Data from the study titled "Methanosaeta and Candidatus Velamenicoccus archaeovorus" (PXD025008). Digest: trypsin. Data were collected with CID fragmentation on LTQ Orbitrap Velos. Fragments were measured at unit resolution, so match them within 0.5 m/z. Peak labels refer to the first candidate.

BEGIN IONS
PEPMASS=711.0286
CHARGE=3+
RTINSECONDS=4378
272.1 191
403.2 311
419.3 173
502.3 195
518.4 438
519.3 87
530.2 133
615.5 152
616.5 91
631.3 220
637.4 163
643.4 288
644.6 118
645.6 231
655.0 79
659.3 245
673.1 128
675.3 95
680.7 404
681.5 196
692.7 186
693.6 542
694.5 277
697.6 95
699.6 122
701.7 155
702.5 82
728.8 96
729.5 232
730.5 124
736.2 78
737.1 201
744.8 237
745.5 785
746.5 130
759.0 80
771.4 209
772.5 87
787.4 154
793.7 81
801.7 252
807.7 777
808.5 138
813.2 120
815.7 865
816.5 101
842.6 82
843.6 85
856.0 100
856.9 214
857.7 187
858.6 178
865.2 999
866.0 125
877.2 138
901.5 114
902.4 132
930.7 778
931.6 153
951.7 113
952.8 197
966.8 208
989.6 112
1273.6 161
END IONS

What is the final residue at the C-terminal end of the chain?
R, arginine.

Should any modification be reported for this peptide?
Modified: yes (oxidation on M16).

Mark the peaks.
272.1	y2
419.3	y3
502.3	a5
518.4	y4
519.3	y4 isotope
530.2	b5
615.5	y10 2+ or a6
631.3	y5
637.4	b11 2+
643.4	b6
644.6	b6 isotope
680.7	y11 2+
693.6	b12 2+
736.2	y12-H2O 2+
744.8	y12 2+
745.5	y6
746.5	y6 isotope
771.4	b7
772.5	b7 isotope
801.7	y13 2+
807.7	b14 2+
856.9	b15 2+
902.4	b8
930.7	b16 2+
1273.6	b11

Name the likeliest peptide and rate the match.
AVDMLLQMDQQINLVM(+15.99)PR (confident)